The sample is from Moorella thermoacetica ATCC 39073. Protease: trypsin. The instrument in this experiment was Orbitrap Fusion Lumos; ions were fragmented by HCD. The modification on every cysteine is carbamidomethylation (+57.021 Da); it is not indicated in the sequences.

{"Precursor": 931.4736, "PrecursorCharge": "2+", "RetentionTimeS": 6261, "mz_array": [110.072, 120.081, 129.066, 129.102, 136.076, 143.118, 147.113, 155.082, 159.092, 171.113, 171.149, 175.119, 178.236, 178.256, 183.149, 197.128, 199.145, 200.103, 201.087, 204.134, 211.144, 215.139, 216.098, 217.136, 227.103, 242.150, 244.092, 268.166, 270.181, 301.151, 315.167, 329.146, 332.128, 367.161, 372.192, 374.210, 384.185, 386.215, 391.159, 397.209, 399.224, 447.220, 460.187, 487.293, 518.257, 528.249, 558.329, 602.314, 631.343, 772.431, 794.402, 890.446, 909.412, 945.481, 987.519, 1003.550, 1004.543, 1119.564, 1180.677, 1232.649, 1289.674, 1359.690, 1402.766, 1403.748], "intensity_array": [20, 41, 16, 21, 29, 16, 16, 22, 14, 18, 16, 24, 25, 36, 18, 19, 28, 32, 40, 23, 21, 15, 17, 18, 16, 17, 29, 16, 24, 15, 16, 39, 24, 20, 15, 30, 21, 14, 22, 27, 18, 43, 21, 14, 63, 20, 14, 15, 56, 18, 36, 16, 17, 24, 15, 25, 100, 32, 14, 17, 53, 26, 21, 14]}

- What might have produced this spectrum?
  GAAEMLGLDPLYLANEGK [99%]

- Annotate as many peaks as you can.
  y1 = 147.11 | y2 = 204.13 | y4 = 447.22 | y5 = 518.26 | y6 = 631.34 | y7 = 794.40 | y9 = 1004.54 | y10 = 1119.56 | y11 = 1232.65 | y12 = 1289.67 | y13 = 1402.77 | b2 = 129.07 | b3 = 200.10 | b4 = 329.15 | b5 = 460.19 | y1-H2O = 129.10 | y3-H2O = 315.17 | y9-NH3 = 987.52 | a4 = 301.15 | internal LG-CO = 143.12 | internal LG = 171.11 | internal PL-CO = 183.15 | internal AE = 201.09 | internal PL = 211.14 | internal NE-CO = 216.10 | internal NE = 244.09 | internal AEM = 332.13 | internal PLY = 374.21 | internal LGLD = 399.22 | internal PLYL = 487.29 | internal PLYLA = 558.33 | Y immonium = 136.08